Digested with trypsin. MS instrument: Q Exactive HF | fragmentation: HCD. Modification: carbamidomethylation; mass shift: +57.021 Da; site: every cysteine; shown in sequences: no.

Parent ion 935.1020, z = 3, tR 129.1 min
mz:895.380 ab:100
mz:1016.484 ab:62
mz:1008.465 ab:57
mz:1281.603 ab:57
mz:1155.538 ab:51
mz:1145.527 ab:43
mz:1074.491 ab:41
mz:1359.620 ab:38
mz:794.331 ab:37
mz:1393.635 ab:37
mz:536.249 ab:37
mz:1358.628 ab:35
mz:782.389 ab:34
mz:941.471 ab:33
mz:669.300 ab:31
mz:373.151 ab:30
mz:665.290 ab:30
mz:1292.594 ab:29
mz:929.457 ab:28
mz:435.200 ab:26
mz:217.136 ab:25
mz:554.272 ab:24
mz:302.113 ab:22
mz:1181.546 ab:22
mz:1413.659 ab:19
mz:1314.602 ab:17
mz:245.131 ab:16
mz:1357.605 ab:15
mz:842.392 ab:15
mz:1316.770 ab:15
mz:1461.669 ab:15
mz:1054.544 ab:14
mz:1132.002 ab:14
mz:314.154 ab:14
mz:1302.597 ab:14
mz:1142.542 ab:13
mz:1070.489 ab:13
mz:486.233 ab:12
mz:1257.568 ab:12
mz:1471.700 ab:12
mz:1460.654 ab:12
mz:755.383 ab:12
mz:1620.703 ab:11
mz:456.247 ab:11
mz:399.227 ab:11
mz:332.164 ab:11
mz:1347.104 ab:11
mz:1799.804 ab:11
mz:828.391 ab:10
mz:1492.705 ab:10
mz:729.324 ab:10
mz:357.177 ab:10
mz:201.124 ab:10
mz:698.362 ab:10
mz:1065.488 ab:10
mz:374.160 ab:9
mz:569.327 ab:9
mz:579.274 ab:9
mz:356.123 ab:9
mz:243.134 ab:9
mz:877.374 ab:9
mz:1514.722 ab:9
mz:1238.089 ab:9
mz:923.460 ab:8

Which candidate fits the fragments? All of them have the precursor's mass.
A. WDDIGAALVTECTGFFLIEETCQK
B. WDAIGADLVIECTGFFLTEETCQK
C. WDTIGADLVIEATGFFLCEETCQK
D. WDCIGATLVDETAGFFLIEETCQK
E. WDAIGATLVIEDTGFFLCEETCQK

B
b and y ions matched to peaks: 8 for A, 18 for B, 5 for C, 6 for D and 7 for E.

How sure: 0.99
Identified fragments: [(435.20, "y3"), (536.25, "y4"), (665.29, "y5"), (794.33, "y6"), (895.38, "y7"), (1008.47, "y8"), (1155.54, "y9"), (1302.60, "y10"), (1359.62, "y11"), (1460.65, "y12"), (1620.70, "y13"), (302.11, "b2"), (373.15, "b3"), (486.23, "b4"), (729.32, "b7"), (842.39, "b8"), (941.47, "b9"), (1054.54, "b10"), (877.37, "y7-H2O"), (923.46, "b9-H2O"), (243.13, "internal IE"), (357.18, "internal DAIG"), (1461.67, "y12 M+1")]